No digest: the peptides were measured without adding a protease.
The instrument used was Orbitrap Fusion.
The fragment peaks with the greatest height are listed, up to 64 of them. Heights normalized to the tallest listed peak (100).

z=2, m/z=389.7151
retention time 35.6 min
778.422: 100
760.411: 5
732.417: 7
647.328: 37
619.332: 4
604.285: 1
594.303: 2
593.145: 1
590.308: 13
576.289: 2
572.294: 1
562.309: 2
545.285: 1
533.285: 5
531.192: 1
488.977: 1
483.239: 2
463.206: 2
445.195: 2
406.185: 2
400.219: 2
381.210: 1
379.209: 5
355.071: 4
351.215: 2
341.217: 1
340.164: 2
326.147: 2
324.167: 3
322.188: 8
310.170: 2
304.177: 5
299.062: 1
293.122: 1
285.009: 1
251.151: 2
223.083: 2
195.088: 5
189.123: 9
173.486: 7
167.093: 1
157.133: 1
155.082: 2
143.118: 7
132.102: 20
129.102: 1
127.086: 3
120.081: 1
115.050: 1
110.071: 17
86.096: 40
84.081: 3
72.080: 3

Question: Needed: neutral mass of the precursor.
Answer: Applying (m/z − 1.00728) × 2 yields 777.416 Da.

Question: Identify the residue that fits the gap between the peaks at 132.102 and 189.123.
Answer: The gap equals 57.021 and corresponds to glycine (G), which has a residue mass of 57.021.

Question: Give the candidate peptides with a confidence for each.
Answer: ALHGPGGGL
Conf.: very high

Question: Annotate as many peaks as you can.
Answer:
  86.10 immonium L/I
  110.07 immonium H
  115.05 int. GG
  127.09 int. GP-CO
  132.10 y1
  155.08 int. GP
  157.13 a2
  167.09 int. HG-CO
  189.12 y2
  195.09 int. HG
  251.15 int. LH
  304.18 b3-H2O
  322.19 b3
  324.17 b8²⁺
  351.22 a4
  379.21 b4
  400.22 y5
  533.29 b6
  562.31 a7
  572.29 b7-H2O
  590.31 b7
  594.30 y7
  619.33 a8
  647.33 b8
  778.42 parent

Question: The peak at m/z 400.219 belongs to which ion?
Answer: That peak, m/z 400.219, is y5: the last 5 residues (PGGGL), charge 1+.

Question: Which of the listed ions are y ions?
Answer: y1, y2, y5 and y7.

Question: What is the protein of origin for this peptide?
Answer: Homeobox protein Nkx-2.4 (NKX2-4, Q9H2Z4), residues 321 to 329.

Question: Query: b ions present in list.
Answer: b3, b4, b6, b7 and b8.